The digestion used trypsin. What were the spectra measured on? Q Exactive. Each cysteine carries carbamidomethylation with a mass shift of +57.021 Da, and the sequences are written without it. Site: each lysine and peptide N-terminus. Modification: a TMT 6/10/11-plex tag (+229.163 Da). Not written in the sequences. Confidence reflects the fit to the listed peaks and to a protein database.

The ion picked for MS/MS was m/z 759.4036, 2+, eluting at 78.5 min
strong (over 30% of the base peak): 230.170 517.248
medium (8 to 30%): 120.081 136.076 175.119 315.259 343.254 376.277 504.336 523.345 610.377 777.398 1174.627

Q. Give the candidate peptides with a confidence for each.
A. DGDLFMSFK
Confidence: near certain, 99%

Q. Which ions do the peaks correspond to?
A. 376.277 = y1, 523.345 = y2, 610.377 = y3, 517.248 = b3, 777.398 = b5, 120.081 = imm F, 230.170 = whole tag

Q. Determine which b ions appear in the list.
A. b3 and b5.

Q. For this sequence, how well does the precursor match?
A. Theoretical m/z = 759.4073, thus error = -4.9 ppm.

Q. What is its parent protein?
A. Cytosolic purine 5'-nucleotidase (nt5c2a, A0A8M2B3I7), residues 200 to 208; it is shared, with other genes numbering 1.

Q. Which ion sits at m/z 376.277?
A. You are looking at y1 at m/z 376.277, which corresponds to the last residue (K), charge 1+.